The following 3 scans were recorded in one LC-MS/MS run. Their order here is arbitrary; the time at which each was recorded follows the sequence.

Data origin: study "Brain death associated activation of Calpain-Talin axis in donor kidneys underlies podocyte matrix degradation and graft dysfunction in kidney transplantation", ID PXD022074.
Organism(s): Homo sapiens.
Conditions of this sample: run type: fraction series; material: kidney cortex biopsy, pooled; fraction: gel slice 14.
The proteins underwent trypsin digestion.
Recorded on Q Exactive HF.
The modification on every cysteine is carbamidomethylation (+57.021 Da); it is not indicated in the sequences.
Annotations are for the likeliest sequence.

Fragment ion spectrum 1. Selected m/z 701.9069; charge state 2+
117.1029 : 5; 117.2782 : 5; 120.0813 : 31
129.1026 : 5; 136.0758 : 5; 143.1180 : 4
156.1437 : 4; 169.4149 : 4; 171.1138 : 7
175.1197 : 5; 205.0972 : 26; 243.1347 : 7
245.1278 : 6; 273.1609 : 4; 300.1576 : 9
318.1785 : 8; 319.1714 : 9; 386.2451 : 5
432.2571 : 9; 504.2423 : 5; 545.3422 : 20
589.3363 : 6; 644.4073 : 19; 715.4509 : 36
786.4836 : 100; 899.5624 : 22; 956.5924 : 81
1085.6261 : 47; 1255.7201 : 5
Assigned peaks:
175.1197 y1 +R
319.1714 y3 +GS
432.2571 y4 +L
545.3422 y5 +L
644.4073 y6 +V
715.4509 y7 +A
786.4836 y8 +A
899.5624 y9 +I
956.5924 y10 +G
1085.6261 y11 +E
1255.7201 y13 +GL
205.0972 b2 +FG
318.1785 b3 +L
504.2423 b5 +EG
245.1278 y2-NH3
143.1180 internal-GL-CO
171.1138 internal-GL
243.1347 internal-LE
300.1576 internal-GLE
120.0813 imm. F
Interpretation: FGLEGIAAVLLGSR
Reliability: very strong
RT: 78.8 min

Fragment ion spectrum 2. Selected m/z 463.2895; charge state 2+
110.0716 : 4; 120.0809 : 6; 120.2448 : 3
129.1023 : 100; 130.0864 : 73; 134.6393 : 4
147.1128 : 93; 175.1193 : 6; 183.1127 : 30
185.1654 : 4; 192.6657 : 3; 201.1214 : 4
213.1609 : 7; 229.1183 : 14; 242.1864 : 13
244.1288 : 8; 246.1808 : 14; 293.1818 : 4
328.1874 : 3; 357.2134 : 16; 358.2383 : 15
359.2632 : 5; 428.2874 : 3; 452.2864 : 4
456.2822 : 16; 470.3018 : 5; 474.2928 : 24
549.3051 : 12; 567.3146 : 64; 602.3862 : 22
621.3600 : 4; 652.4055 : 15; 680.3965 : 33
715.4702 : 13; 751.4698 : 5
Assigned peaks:
147.1128 y1 +K
246.1808 y2 +V
359.2632 y3 +L
474.2928 y4 +D
602.3862 y5 +K
715.4702 y6 +L
358.2383 y6 2+
452.2864 b4
567.3146 b5 +D
680.3965 b6 +L
129.1023 y1-H2O
130.0864 y1-NH3
456.2822 y4-H2O
293.1818 y5-NH3 2+
549.3051 b5-H2O
183.1127 a2
652.4055 a6
185.1654 internal-VL-CO
201.1214 internal-DL-CO
213.1609 internal-VL
229.1183 internal-DL
242.1864 internal-LK
244.1288 internal-KD
328.1874 internal-DLV
357.2134 internal-LKD
Interpretation: (pyro)-QVLKDLVK
Reliability: very strong
RT: 49.3 min

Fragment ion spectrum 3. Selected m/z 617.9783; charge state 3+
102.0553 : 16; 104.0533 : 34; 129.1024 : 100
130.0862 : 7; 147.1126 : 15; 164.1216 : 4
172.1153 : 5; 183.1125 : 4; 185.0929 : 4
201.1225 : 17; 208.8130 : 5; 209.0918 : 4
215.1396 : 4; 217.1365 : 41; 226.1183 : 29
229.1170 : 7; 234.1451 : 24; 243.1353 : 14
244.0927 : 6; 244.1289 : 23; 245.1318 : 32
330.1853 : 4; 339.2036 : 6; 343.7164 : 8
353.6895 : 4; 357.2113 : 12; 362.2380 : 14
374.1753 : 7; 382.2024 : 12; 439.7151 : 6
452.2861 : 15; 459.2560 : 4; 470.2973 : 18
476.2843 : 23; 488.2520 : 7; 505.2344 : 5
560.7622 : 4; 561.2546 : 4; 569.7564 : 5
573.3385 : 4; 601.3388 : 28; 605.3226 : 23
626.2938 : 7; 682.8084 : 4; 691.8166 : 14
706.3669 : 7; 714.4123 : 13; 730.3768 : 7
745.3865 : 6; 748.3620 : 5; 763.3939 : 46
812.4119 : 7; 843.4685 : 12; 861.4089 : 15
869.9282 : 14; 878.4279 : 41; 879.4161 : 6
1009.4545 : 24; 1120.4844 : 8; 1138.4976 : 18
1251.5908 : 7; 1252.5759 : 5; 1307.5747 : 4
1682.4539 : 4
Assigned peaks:
147.1126 y1 +K
234.1451 y2 +S
362.2380 y3 +K
476.2843 y4 +N
605.3226 y5 +E
706.3669 y6 +T
353.6895 y6 2+
763.3939 y7 +G
382.2024 y7 2+
878.4279 y8 +D
439.7151 y8 2+
1009.4545 y9 +M
505.2344 y9 2+
1138.4976 y10 +E
569.7564 y10 2+
1251.5908 y11 +I
626.2938 y11 2+
691.8166 y12 2+ +M
748.3620 y13 2+ +L
812.4119 y14 2+ +K
869.9282 y15 2+ +D
229.1170 b2 +ID
357.2113 b3 +K
470.2973 b4 +L
601.3388 b5 +M
714.4123 b6 +I
843.4685 b7 +E
129.1024 y1-H2O
130.0862 y1-NH3
459.2560 y4-NH3
745.3865 y7-H2O
861.4089 y8-NH3
1120.4844 y10-H2O
682.8084 y12-H2O 2+
339.2036 b3-H2O
452.2861 b4-H2O
201.1225 a2
573.3385 a5
215.1396 internal-IE-CO
217.1365 internal-LM-CO
243.1353 internal-IE
244.0927 internal-EN
244.1289 internal-DK
245.1318 internal-LM
374.1753 internal-MIE
488.2520 internal-DKLM
102.0553 imm. E
104.0533 imm. M
Interpretation: IDKLMIEMDGTENKSK
Reliability: very strong
RT: 38.1 min